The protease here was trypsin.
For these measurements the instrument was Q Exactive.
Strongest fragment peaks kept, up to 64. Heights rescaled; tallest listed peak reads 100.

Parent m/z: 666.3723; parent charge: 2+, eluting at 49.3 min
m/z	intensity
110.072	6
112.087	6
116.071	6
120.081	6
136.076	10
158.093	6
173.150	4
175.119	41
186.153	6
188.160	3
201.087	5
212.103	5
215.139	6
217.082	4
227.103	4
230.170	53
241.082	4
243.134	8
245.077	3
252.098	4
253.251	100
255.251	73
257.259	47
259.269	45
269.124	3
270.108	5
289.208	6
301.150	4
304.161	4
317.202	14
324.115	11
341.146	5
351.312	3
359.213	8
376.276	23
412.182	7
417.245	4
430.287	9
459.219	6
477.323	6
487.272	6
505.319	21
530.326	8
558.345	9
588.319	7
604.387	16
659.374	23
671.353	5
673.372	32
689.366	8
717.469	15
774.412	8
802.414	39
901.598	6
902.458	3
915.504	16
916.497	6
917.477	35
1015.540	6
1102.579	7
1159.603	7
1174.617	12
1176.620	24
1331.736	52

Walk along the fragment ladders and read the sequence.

The precursor's neutral mass is 1330.730 Da, given m/z 666.3723 and charge 2+.

y ions in order from the C-terminus, measured from water plus a proton (19.018):
y1 175.119: +156.101 = R
y2 304.161: +129.042 = E
y3 417.245: +113.084 = L/I
y4 530.326: +113.081 = L/I
y5 659.374: +129.048 = E
y7 902.458: +243.084 = maybe D + Q, or E + N, or G + W; order not shown
y8 1015.540: +113.082 = L/I
MH+ minus the last y ion: 316.20 = S with the terminal +229.16

b ladder, starting at 1.007 for a proton, read from the N-terminus:
b1 317.202: +316.195 = S with the terminal +229.16
b2 430.287: +113.085 = L/I
b3 558.345: +128.058 = Q
b4 673.372: +115.027 = D
b5 802.414: +129.042 = E
b6 915.504: +113.090 = L/I
From: last b ion; to: whole peptide (MH+ - H2O); difference: 398.22 = a gap (residues unknown)

The assignment is [TMT6plex]-SLQDELLER, and calculation gives its mass as 1330.730 Da. The masses do not tell L from I, so that choice is not read from the ladders.

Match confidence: 99%
Fragment ions: 112.087 = imm. R-NH3, 158.093 = y1-NH3+, 175.119 = y1+, 230.170 = whole tag, 289.208 = a1+, 304.161 = y2+, 317.202 = b1+, 417.245 = y3+, 430.287 = b2+, 530.326 = y4+, 558.345 = b3+, 659.374 = y5+, 673.372 = b4+, 802.414 = b5+, 902.458 = y7+, 915.504 = b6+, 1015.540 = y8+, 1331.736 = parent+